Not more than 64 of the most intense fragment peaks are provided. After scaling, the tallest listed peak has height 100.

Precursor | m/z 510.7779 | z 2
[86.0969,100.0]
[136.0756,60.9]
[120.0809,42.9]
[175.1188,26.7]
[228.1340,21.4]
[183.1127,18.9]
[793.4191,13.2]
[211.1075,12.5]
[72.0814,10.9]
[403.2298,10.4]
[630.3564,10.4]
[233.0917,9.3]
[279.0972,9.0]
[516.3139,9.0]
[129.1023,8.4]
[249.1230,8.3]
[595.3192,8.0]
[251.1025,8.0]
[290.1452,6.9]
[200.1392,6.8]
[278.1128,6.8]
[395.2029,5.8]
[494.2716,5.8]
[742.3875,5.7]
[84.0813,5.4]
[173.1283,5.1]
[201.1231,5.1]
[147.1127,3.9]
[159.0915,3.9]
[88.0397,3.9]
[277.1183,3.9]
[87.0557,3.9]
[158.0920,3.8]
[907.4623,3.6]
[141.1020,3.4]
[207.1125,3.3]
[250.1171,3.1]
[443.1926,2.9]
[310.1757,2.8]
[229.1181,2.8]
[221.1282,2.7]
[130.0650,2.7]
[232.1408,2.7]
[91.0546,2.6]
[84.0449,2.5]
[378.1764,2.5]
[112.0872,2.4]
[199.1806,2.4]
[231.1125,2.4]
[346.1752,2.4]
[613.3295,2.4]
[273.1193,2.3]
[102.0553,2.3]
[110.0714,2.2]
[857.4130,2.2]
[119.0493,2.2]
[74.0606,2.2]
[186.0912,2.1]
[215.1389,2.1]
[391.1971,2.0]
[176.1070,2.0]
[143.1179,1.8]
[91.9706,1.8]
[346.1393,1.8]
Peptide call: LNYNLLDR (very high, 99%)
Elemental formula: C45H73N13O14; Mass error: +1.2 ppm; Backbone bonds with an ion: 7 of 7; Residues whose order the peaks leave open: none
Matched peaks: y1 175.12; y2 290.15; y3 403.23; y4 516.31; y5 630.36; y6 793.42; y7 907.46; b2 228.13; b3 391.20; y1-NH3 158.09; y2-NH3 273.12; y5-NH3 613.33; b2-NH3 211.11; a2 200.14; int. LD-CO 201.12; int. LD 229.12; int. NY-CO 250.12; int. NY 278.11; imm. L/I 86.10; imm. N 87.06; imm. D 88.04; imm. R-NH3 112.09; imm. Y 136.08
Probable second peptide in the scan: YDFTVYGR [z=2] - y2 232.14; b2 279.10; y3 395.20; y4 494.27; y5 595.32; y6 742.39; y7 857.41

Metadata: Digestion: trypsin. The fragmentation method was HCD, and the measurements were made on Q Exactive.